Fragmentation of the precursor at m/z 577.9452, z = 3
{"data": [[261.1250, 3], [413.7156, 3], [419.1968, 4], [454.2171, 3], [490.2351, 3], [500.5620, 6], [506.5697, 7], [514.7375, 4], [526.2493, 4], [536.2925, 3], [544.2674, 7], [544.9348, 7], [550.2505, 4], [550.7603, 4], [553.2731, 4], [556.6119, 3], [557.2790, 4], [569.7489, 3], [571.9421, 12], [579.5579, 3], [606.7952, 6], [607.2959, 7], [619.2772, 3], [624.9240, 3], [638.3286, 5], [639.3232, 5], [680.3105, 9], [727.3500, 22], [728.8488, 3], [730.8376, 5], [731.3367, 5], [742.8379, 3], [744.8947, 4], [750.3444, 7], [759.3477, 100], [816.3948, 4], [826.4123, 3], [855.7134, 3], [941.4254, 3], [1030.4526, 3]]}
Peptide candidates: {"TLGTM(ox)IASDTSGDYRK": 0.99}
Mods: oxidation on M5
Elemental formula: C71H118N20O28S
Theoretical neutral mass: 1730.8145 Da
Precursor error: -0.4 ppm
Matched intensity: 71%
Bond coverage: 9 of 15
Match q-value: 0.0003
Neutral mass: 1730.814 Da
Matched peaks: 261.13 is internal-M(ox)I; 419.20 is internal-LGTM(ox); 506.57 is y14^3; 514.74 is y9^2; 550.25 is y10^2; 556.61 is p-CH4SO^3; 571.94 is p-H2O^3; 606.80 is y11^2; 607.30 is y11^2 13C; 638.33 is y5; 680.31 is y12^2; 727.35 is y14-CH4SO^2; 730.84 is y13^2; 731.34 is y13^2 13C; 750.34 is y14-H2O^2; 759.35 is y14^2; 826.41 is y7; 941.43 is y8

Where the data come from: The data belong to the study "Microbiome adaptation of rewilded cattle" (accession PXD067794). Sample: Bos taurus. Sample details: material: feces; setting: rewilded free-ranging herd, forest and coastal foraging; extract: microbial cell protein, in-gel tryptic digest. Protease for the digest: trypsin. The mass spectrometer used for acquisition was timsTOF Pro.